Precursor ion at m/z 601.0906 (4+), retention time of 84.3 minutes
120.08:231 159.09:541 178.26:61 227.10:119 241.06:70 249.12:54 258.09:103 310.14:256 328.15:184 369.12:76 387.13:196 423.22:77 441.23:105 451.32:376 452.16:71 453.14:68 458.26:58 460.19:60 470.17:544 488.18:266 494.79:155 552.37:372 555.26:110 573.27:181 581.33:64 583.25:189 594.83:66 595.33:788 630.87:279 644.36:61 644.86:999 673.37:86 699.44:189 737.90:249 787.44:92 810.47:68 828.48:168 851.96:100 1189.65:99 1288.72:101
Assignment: [+304.2071]-RIEGLDSNVWVEFTK[+304.2071] (99%)
PTMs: a TMTpro tag on the N-terminus and a TMTpro tag on K15
Molecular formula: C97[13C]14H175N23[15N]4O31
Error: +1.4 ppm
Intensity explained: 58%
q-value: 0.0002
Observed mass: 2400.333 Da
Stretches of unproven order: R1-D6, S7-N8
Identified fragments: 120.08 Imm-F, 159.09 Imm-W, 249.12 internal FT, 451.32 y1, 494.79 b6^2, 552.37 y2, 595.33 b8^2, 644.86 b9^2, 699.44 y3, 737.90 b10^2, 787.44 b11^2, 810.47 y4-H2O, 828.48 y4, 851.96 b12^2, 1189.65 b8, 1288.72 b9

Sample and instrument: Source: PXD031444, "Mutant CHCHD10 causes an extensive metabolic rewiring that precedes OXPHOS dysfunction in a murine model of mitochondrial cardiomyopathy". The biological material was derived from Mus musculus. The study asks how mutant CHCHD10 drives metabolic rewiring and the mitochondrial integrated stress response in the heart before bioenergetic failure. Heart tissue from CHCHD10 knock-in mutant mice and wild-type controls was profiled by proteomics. Conditions of this sample: material: heart. Digestion: trypsin. Acquisition details: instrument Orbitrap Fusion Lumos, fragmentation HCD.